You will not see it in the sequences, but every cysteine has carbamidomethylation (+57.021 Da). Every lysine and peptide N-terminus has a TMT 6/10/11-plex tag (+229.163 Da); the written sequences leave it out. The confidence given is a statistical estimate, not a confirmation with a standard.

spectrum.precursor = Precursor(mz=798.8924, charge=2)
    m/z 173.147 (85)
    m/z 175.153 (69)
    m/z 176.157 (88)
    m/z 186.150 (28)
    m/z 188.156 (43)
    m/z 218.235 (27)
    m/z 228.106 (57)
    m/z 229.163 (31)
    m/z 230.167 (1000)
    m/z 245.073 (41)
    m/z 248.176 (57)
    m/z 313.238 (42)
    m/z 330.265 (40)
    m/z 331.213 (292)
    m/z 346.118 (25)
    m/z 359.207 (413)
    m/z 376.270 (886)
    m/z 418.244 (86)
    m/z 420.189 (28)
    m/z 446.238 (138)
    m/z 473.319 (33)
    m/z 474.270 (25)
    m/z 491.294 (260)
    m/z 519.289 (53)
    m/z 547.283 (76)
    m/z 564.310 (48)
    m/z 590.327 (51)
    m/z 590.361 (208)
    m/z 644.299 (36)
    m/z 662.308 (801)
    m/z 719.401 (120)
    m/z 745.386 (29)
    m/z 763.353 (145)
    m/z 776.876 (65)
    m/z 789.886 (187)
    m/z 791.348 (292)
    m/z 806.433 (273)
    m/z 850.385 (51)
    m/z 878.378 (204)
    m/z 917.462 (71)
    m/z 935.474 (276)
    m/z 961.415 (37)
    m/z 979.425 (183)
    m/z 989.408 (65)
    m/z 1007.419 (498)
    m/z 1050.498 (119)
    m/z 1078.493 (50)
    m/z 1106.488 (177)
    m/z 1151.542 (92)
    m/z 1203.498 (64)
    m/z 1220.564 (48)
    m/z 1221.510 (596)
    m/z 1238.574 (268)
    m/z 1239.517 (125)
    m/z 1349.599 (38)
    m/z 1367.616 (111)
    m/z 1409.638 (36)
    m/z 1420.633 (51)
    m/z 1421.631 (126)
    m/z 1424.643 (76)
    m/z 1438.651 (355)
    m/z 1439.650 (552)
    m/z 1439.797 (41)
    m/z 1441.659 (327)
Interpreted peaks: y1 +K at 376.270; y2 +D at 491.294; y3 +V at 590.361; y4 +E at 719.401; y5 +S at 806.433; y6 +E at 935.474; y7 +D at 1050.498; y8 +T at 1151.542; y9 +S at 1238.574; b1 +E at 359.207; b2 +S at 446.238; b3 +T at 547.283; b4 +D at 662.308; b5 +E at 791.348; b6 +S at 878.378; b7 +E at 1007.419; b8 +V at 1106.488; b9 +D at 1221.510; y2-NH3 at 474.270; y6-H2O at 917.462; y9-H2O at 1220.564; b4-H2O at 644.299; b7-H2O at 989.408; b9-H2O at 1203.498; a1 at 331.213; a2 at 418.244; a3 at 519.289; a5 at 763.353; a6 at 850.385; a7 at 979.425; a8 at 1078.493; p-H2O++ at 789.886; internal DE at 245.073; internal TDE at 346.118; cleaved tag at 230.167
Top hit: ESTDESEVDK
Probability correct: 99%
Modified residues: only the fixed ones
Chemical formula: C60[13C]8H111N13[15N]2O28
Mass error: -14.4 ppm
Intensity explained: 75%
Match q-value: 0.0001
Source protein: Leucine-rich repeat-containing protein 7 (Lrrc7, Q80TE7)
Neutral mass: 1595.770 Da
Order not fixed by the main ion series: none

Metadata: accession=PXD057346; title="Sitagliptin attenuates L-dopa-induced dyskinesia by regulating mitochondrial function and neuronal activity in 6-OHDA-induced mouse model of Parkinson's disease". Species sampled: Mus musculus. Conditions of this sample: run type: fraction series; material: striatum; mixed conditions: vehicle + L-dopa and sitagliptin + L-dopa; fraction: fraction 01. The proteins had been digested by trypsin. Setup: Orbitrap Exploris 240, HCD.